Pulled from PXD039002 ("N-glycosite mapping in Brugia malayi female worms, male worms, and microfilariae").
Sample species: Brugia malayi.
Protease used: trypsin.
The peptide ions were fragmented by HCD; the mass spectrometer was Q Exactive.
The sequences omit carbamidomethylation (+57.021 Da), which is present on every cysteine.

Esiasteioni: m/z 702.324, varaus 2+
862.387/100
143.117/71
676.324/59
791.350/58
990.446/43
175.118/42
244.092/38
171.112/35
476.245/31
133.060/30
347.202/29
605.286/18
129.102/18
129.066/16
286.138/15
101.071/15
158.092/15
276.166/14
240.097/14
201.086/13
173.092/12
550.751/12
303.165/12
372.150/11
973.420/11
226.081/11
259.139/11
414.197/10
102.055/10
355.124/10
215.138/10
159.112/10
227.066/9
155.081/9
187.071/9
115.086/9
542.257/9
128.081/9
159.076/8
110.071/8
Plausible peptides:
1) GLDQQADAEEATR, confident
Mods: none; Monoisotopic mass: 1402.6325 Da; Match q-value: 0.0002; Protein match: Eukaryotic translation initiation factor 2 subunit 1 (bma-eif-2alpha, A0A0H5S325); Protein positions: 314-326; Organism: Brugia malayi; Neutral mass: 1402.633 Da; Residues the ladder does not order: G1-L2
Interpreted peaks:
862.387/100 y8
143.117/71 a2
676.324/59 y6
791.350/58 y7
990.446/43 y9
175.118/42 y1
244.092/38 int. DQ
171.112/35 b2
476.245/31 y4
133.060/30 unknown
347.202/29 y3
605.286/18 y5
129.102/18 unknown
129.066/16 unknown
286.138/15 b3
101.071/15 immonium Q
158.092/15 y1-NH3
276.166/14 y2
240.097/14 unknown
201.086/13 int. AE
173.092/12 int. AT
550.751/12 y10-H2O 2+
303.165/12 unknown
372.150/11 int. DQQ
973.420/11 y9-NH3
226.081/11 unknown
259.139/11 y2-NH3
414.197/10 b4
102.055/10 immonium E
355.124/10 unknown
215.138/10 unknown
159.112/10 unknown
227.066/9 unknown
155.081/9 int. AT-H2O
187.071/9 int. AD
115.086/9 unknown
542.257/9 b5
128.081/9 unknown
159.076/8 int. AD-CO
110.071/8 unknown